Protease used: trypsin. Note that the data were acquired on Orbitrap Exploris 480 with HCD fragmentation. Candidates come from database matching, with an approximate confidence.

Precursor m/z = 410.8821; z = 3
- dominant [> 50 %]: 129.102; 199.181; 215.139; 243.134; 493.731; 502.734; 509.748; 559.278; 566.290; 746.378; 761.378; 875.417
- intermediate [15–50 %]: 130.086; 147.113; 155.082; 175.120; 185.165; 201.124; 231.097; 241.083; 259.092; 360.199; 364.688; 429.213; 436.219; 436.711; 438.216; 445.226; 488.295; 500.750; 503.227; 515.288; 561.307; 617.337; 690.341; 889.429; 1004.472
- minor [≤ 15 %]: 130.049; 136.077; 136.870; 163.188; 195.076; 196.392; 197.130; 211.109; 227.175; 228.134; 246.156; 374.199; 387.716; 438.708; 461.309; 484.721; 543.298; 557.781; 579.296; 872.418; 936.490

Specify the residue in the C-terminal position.
It is arginine (R).

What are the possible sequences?
  LLEEEEKNAR	0.99

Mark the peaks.
175.120 → y(1)+
199.181 → a(2)+
215.139 → internal LE-CO
227.175 → b(2)+
231.097 → internal EE-CO
241.083 → internal EE-H2O
243.134 → internal LE
246.156 → y(2)+
259.092 → internal EE
360.199 → y(3)+
364.688 → y(6)-H2O++
429.213 → y(7)-H2O++
436.219 → b(7)++
438.216 → y(7)++
488.295 → y(4)+
493.731 → y(8)-H2O++
502.734 → y(8)++
559.278 → y(9)++
617.337 → y(5)+
746.378 → y(6)+
875.417 → y(7)+
1004.472 → y(8)+

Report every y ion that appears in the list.
y1, y2, y3, y4, y5, y6, y7, y8 and y9.

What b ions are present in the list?
b2 and b7.